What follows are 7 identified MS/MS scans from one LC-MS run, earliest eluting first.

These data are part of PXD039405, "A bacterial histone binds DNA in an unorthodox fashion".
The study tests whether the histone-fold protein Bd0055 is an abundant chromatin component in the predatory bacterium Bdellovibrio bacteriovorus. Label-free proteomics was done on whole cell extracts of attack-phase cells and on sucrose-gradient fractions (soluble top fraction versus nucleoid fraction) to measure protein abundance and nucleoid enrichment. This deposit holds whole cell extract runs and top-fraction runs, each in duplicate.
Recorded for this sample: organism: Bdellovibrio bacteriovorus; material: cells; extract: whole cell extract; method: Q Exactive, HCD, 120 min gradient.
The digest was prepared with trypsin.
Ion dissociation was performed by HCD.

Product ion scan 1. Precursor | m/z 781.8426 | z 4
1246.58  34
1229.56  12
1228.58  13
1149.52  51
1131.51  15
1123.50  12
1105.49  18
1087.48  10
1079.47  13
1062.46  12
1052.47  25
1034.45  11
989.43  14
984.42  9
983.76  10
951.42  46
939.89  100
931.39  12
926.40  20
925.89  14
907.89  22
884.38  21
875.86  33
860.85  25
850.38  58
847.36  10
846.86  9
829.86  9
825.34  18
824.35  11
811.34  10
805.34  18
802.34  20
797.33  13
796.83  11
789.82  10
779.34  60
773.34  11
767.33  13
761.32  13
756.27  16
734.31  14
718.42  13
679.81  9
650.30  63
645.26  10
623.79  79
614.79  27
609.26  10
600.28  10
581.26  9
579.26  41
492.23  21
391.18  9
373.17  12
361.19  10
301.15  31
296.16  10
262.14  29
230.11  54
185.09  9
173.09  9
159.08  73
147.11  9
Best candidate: SAAAVDDHGPTTPHMDM(ox)QPPTTAEASTEDK
Confidence: 90%
Other contenders: SAAAVDDHGPTTPHM(ox)DMQPPTTAEASTEDK (confidence 10%)
Same sequence; the site is what is uncertain.
Modifications: oxidation on M17 | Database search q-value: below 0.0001
Peak labels, taking the likeliest candidate:
1246.58  34 y12
1229.56  12 y12-NH3
1228.58  13 y12-H2O
1149.52  51 y11
1131.51  15 y11-H2O
1123.50  12 b12
1105.49  18 b12-H2O
1087.48  10 ?
1079.47  13 ?
1062.46  12 ?
1052.47  25 y10
1034.45  11 y10-H2O
989.43  14 y28+++
984.42  9 ?
983.76  10 ?
951.42  46 y9
939.89  100 b18++
931.39  12 ?
926.40  20 ?
925.89  14 ?
907.89  22 ?
884.38  21 y16++
875.86  33 b17++
860.85  25 ?
850.38  58 y8
847.36  10 ?
846.86  9 ?
829.86  9 ?
825.34  18 ?
824.35  11 b9
811.34  10 ?
805.34  18 ?
802.34  20 b16++
797.33  13 ?
796.83  11 ?
789.82  10 ?
779.34  60 y7
773.34  11 ?
767.33  13 b8
761.32  13 ?
756.27  16 ?
734.31  14 ?
718.42  13 ?
679.81  9 ?
650.30  63 y6
645.26  10 ?
623.79  79 y12++
614.79  27 y12-H2O++
609.26  10 ?
600.28  10 ?
581.26  9 ?
579.26  41 y5
492.23  21 y4
391.18  9 y3
373.17  12 y3-H2O
361.19  10 ?
301.15  31 b4
296.16  10 int PPT
262.14  29 y2
230.11  54 b3
185.09  9 ?
173.09  9 int TA
159.08  73 b2
147.11  9 y1

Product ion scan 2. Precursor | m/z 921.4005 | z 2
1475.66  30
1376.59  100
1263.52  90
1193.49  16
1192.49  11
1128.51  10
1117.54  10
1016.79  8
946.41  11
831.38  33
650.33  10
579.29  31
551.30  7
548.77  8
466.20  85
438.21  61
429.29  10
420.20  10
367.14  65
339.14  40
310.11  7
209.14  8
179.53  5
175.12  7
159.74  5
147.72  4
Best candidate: GGDHVIAMDDMYGGTFR
Confidence: 90%
Modifications: none | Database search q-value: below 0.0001
Peak labels:
1475.66  30 y13
1376.59  100 y12
1263.52  90 y11
1193.49  16 y10 M+1
1192.49  11 y10
1128.51  10 ?
1117.54  10 ?
1016.79  8 ?
946.41  11 y8
831.38  33 y7
650.33  10 b7
579.29  31 b6
551.30  7 ?
548.77  8 ?
466.20  85 b5
438.21  61 a5
429.29  10 ?
420.20  10 ?
367.14  65 b4
339.14  40 a4
310.11  7 int GDH
209.14  8 ?
179.53  5 ?
175.12  7 y1
159.74  5 ?
147.72  4 ?

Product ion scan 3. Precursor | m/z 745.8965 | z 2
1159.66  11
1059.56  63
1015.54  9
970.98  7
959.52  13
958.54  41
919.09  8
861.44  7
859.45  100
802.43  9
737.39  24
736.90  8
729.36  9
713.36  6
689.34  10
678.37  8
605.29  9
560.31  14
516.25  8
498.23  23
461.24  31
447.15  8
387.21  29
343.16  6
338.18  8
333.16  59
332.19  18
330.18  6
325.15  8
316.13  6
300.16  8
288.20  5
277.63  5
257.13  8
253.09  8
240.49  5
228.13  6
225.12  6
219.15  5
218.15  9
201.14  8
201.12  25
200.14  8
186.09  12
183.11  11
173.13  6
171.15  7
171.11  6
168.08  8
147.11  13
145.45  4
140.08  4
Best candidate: QGFVTVGLEVENAK
Confidence: 99%
Modifications: none | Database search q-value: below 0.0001
Peak labels:
1159.66  11 ?
1059.56  63 y10
1015.54  9 ?
970.98  7 ?
959.52  13 ?
958.54  41 y9
919.09  8 ?
861.44  7 ?
859.45  100 y8
802.43  9 b8
737.39  24 parent-NH3++
736.90  8 parent-H2O++
729.36  9 ?
713.36  6 ?
689.34  10 y6
678.37  8 ?
605.29  9 ?
560.31  14 y5
516.25  8 b5-NH3
498.23  23 ?
461.24  31 y4
447.15  8 ?
387.21  29 ?
343.16  6 int VEN
338.18  8 ?
333.16  59 b3
332.19  18 y3
330.18  6 ?
325.15  8 int VEN-H2O
316.13  6 b3-NH3
300.16  8 int GLE
288.20  5 ?
277.63  5 ?
257.13  8 ?
253.09  8 ?
240.49  5 ?
228.13  6 ?
225.12  6 ?
219.15  5 ?
218.15  9 y2
201.14  8 ?
201.12  25 y2-NH3
200.14  8 y2-H2O
186.09  12 b2
183.11  11 ?
173.13  6 ?
171.15  7 ?
171.11  6 int GL
168.08  8 b2-H2O
147.11  13 y1
145.45  4 ?
140.08  4 ?

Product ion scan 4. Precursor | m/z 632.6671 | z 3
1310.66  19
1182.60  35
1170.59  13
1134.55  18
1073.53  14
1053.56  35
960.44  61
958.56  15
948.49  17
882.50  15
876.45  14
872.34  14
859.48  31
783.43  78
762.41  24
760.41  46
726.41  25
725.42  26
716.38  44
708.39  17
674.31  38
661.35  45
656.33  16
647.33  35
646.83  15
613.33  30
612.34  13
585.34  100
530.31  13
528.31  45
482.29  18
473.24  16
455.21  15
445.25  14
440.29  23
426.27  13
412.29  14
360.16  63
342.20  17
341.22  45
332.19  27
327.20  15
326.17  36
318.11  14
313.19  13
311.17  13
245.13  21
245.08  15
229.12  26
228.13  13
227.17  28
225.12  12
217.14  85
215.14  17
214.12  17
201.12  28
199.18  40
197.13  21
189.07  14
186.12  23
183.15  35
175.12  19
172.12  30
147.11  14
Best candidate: MIDLIQEGNVGLMHAVR
Confidence: 99%
Modifications: none | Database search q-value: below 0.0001
Peak labels:
1310.66  19 y12
1182.60  35 y11
1170.59  13 b11
1134.55  18 ?
1073.53  14 ?
1053.56  35 y10
960.44  61 ?
958.56  15 ?
948.49  17 parent++
882.50  15 y8
876.45  14 ?
872.34  14 ?
859.48  31 ?
783.43  78 y7
762.41  24 ?
760.41  46 ?
726.41  25 y6
725.42  26 ?
716.38  44 ?
708.39  17 ?
674.31  38 ?
661.35  45 ?
656.33  16 ?
647.33  35 ?
646.83  15 y12-H2O++
613.33  30 y5
612.34  13 ?
585.34  100 ?
530.31  13 ?
528.31  45 ?
482.29  18 y4
473.24  16 b4
455.21  15 ?
445.25  14 a4
440.29  23 ?
426.27  13 ?
412.29  14 ?
360.16  63 b3
342.20  17 int IDL
341.22  45 ?
332.19  27 ?
327.20  15 ?
326.17  36 ?
318.11  14 ?
313.19  13 ?
311.17  13 ?
245.13  21 b2
245.08  15 ?
229.12  26 ?
228.13  13 ?
227.17  28 ?
225.12  12 ?
217.14  85 a2
215.14  17 ?
214.12  17 ?
201.12  28 ?
199.18  40 ?
197.13  21 ?
189.07  14 ?
186.12  23 ?
183.15  35 ?
175.12  19 y1
172.12  30 ?
147.11  14 ?

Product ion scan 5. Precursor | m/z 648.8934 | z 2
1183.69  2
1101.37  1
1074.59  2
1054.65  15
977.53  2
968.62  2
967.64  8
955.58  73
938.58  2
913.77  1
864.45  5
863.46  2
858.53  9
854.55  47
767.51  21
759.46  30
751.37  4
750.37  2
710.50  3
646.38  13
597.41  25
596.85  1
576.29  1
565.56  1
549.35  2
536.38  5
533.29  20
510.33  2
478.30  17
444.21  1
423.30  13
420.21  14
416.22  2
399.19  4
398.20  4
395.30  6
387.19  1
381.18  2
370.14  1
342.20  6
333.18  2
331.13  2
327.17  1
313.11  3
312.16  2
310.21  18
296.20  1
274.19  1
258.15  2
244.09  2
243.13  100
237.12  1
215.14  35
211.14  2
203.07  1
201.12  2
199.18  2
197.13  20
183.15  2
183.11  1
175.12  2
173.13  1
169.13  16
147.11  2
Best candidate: IEVPVLIISGEK
Confidence: 99%
Modifications: none | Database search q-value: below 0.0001
Peak labels:
1183.69  2 y11
1101.37  1 ?
1074.59  2 ?
1054.65  15 y10
977.53  2 ?
968.62  2 ?
967.64  8 ?
955.58  73 y9
938.58  2 ?
913.77  1 ?
864.45  5 ?
863.46  2 ?
858.53  9 y8
854.55  47 ?
767.51  21 ?
759.46  30 y7
751.37  4 ?
750.37  2 ?
710.50  3 ?
646.38  13 y6
597.41  25 ?
596.85  1 ?
576.29  1 ?
565.56  1 ?
549.35  2 ?
536.38  5 int PVLII
533.29  20 y5
510.33  2 ?
478.30  17 y9++
444.21  1 ?
423.30  13 int PVLI
420.21  14 y4
416.22  2 ?
399.19  4 ?
398.20  4 ?
395.30  6 ?
387.19  1 int ISGE
381.18  2 ?
370.14  1 ?
342.20  6 b3
333.18  2 y3
331.13  2 ?
327.17  1 ?
313.11  3 ?
312.16  2 ?
310.21  18 int PVL
296.20  1 int VPV
274.19  1 ?
258.15  2 y2-H2O
244.09  2 ?
243.13  100 b2
237.12  1 ?
215.14  35 a2
211.14  2 ?
203.07  1 ?
201.12  2 int IS
199.18  2 ?
197.13  20 int VP
183.15  2 ?
183.11  1 int IS-H2O
175.12  2 ?
173.13  1 int IS-CO
169.13  16 int VP-CO
147.11  2 y1
Probable second peptide in the scan: AGDSLSGLPLLVR, charge 2, m/z 649.38; its peaks: 175.12 y1; 244.09 b3; 274.19 y2; 331.13 b4; 444.21 b5; 597.41 y5; 767.51 y7; 854.55 y8

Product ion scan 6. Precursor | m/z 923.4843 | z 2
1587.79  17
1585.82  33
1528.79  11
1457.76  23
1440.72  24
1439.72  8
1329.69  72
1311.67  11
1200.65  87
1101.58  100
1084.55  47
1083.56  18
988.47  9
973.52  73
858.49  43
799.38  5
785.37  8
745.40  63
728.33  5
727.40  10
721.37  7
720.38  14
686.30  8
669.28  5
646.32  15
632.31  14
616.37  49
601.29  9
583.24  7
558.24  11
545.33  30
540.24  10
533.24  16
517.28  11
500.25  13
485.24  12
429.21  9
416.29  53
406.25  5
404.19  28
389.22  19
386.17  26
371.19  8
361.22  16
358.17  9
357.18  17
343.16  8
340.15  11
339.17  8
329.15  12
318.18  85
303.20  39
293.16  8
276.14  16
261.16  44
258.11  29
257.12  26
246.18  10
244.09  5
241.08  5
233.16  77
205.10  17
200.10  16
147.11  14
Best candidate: IFGAQEVQDIEAELGVK
Confidence: 99%
Modifications: none | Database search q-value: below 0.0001
Peak labels:
1587.79  17 ?
1585.82  33 y15
1528.79  11 y14
1457.76  23 y13
1440.72  24 y13-NH3
1439.72  8 y13-H2O
1329.69  72 y12
1311.67  11 y12-H2O
1200.65  87 y11
1101.58  100 y10
1084.55  47 y10-NH3
1083.56  18 ?
988.47  9 b9
973.52  73 y9
858.49  43 y8
799.38  5 ?
785.37  8 ?
745.40  63 y7
728.33  5 ?
727.40  10 y7-H2O
721.37  7 ?
720.38  14 y13-H2O++
686.30  8 ?
669.28  5 ?
646.32  15 b6
632.31  14 ?
616.37  49 y6
601.29  9 ?
583.24  7 ?
558.24  11 ?
545.33  30 y5
540.24  10 ?
533.24  16 ?
517.28  11 b5
500.25  13 b5-NH3
485.24  12 int QEVQ
429.21  9 ?
416.29  53 y4
406.25  5 ?
404.19  28 int FGAQ
389.22  19 b4
386.17  26 int GAQE
371.19  8 int AELG
361.22  16 a4
358.17  9 ?
357.18  17 int QEV
343.16  8 int VQD
340.15  11 ?
339.17  8 int QEV-H2O
329.15  12 int AQE
318.18  85 b3
303.20  39 y3
293.16  8 ?
276.14  16 int FGA
261.16  44 b2
258.11  29 int QE
257.12  26 int GAQ
246.18  10 y2
244.09  5 int QD
241.08  5 ?
233.16  77 a2
205.10  17 int FG
200.10  16 int AQ
147.11  14 y1

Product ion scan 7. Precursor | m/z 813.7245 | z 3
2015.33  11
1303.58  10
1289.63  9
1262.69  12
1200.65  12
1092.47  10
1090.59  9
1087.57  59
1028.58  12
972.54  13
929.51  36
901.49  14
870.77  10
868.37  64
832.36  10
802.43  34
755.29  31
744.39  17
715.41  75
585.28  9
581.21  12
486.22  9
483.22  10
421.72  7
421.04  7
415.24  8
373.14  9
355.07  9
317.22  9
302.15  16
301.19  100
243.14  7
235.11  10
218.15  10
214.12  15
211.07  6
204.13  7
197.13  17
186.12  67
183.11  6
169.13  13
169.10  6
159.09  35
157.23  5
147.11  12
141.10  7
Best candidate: NVSEDASFLEM(ox)LDAVNEELVAK
Confidence: 90%
Modifications: oxidation on M11 | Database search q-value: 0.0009
Peak labels:
2015.33  11 ?
1303.58  10 ?
1289.63  9 ?
1262.69  12 ?
1200.65  12 y11
1092.47  10 b10
1090.59  9 ?
1087.57  59 y10
1028.58  12 ?
972.54  13 y9
929.51  36 ?
901.49  14 y8
870.77  10 ?
868.37  64 ?
832.36  10 b8-H2O
802.43  34 y7
755.29  31 ?
744.39  17 ?
715.41  75 ?
585.28  9 ?
581.21  12 ?
486.22  9 int NEEL
483.22  10 ?
421.72  7 ?
421.04  7 ?
415.24  8 ?
373.14  9 ?
355.07  9 ?
317.22  9 y3
302.15  16 ?
301.19  100 ?
243.14  7 ?
235.11  10 ?
218.15  10 y2
214.12  15 b2
211.07  6 ?
204.13  7 ?
197.13  17 ?
186.12  67 a2
183.11  6 ?
169.13  13 ?
169.10  6 ?
159.09  35 ?
157.23  5 ?
147.11  12 y1
141.10  7 ?